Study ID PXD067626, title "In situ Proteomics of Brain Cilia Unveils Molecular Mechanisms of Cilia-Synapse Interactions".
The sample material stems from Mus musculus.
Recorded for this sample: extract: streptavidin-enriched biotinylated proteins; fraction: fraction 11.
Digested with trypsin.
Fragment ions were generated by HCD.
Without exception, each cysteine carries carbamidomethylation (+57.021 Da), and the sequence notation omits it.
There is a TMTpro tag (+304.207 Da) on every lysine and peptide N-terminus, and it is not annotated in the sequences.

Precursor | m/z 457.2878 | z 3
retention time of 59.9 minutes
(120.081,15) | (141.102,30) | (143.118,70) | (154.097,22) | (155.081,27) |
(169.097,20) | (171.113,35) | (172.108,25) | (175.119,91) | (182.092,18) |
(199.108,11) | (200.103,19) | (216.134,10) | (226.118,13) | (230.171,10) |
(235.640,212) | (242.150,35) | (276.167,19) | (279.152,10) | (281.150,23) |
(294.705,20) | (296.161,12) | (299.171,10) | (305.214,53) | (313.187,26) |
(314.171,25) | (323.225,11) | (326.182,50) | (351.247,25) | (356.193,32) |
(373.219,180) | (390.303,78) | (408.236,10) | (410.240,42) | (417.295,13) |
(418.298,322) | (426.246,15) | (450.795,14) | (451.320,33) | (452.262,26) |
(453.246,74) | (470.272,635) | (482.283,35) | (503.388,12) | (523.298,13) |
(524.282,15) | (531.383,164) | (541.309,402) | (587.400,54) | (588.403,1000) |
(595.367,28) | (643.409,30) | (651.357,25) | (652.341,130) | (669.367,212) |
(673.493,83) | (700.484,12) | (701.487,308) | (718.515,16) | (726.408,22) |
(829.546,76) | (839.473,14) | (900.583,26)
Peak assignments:
ion	m/z
y1 +R	175.119
y2 +T	276.167
y3 +P	373.219
y4 +P	470.272
y4^2	235.640
y5 +A	541.309
y6 +Q	669.367
y8 +GL	839.473
b1 +L	418.298
b2 +L	531.383
b3 +G	588.403
b4 +L	701.487
b5 +Q	829.546
b6 +A	900.583
y3-NH3	356.193
y4-H2O	452.262
y4-NH3	453.246
y5-H2O	523.298
y5-NH3	524.282
y6-H2O	651.357
y6-NH3	652.341
y6-H2O^2	326.182
a1	390.303
a2	503.388
a4	673.493
internal-AP-CO	141.102
internal-LG-CO	143.118
internal-AP	169.097
internal-LG	171.113
internal-QA-CO	172.108
internal-PT	199.108
internal-QA	200.103
internal-LQ	242.150
internal-PPT	296.161
internal-GLQ	299.171
internal-LQA	313.187
internal-LQAP	410.240
intact tag	305.214
Leading candidate: LLGLQAPPTR
Conf.: 0.99
Close rivals: none
Mods: only the fixed ones
Formula: C56[13C]7H109N15[15N]2O16
Precursor mass error: +0.1 ppm
Intensity explained: 90%
Bond coverage: 9 of 9
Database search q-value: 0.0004
Measured neutral mass: 1368.842 Da
Specificity: one end was not made by the enzyme
Order not shown by the fragments: none